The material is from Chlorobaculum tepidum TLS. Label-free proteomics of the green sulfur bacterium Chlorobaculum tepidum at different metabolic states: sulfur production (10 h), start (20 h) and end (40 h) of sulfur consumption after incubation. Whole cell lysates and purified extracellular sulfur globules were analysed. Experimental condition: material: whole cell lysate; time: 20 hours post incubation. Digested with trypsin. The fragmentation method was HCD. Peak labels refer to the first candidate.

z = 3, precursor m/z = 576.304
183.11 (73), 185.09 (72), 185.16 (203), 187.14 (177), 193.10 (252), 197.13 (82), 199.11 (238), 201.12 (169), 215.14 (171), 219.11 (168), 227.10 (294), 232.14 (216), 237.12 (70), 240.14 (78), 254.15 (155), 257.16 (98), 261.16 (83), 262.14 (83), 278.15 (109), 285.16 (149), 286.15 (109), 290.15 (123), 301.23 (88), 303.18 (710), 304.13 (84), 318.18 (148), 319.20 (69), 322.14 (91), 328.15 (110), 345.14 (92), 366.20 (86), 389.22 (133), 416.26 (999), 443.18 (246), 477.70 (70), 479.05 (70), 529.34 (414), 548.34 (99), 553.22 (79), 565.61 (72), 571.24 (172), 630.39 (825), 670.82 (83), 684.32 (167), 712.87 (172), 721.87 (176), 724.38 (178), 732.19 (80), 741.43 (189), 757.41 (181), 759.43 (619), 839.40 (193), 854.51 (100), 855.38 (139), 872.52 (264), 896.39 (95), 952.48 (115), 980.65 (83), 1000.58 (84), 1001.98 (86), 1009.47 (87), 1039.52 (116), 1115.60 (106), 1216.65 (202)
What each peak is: 416.26 y4 | 630.39 y6 | 303.18 y3 | 759.43 y7 | 529.34 y5 | 227.10 int PE | 872.52 y8 | 443.18 int PETD | 199.11 int PE-28 | 232.14 y2 | 1216.65 y11 | 741.43 y7-18 | 187.14 int TL-28 | 721.87 y13^2 | 571.24 int PETDQ | 712.87 y13-18^2 | 215.14 int TL | 684.32 int PETDQL | 285.16 b3 | 855.38 b8 | 328.15 int PET | 286.15 y3-17 | 1115.60 y10 | 854.51 y8-18 | 257.16 a3 | 345.14 int TDQ | 1000.58 y9 | 197.13 int TL-18
Possible peptides:
  GNLPETDQLETLIAGR (0.99)
Mods: none; Matched intensity: 65%; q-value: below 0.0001; Protein's organism: Chlorobaculum tepidum; Precursor neutral mass: 1725.890 Da; Residues the ladder does not order: G1-L3, P4-E5, G15-R16
Apparently also in the isolation window: LSIDFSFPAR (2+), giving 201.12 b2 | 724.38 y6 | 839.40 y7 | 952.48 y8 | 1039.52 y9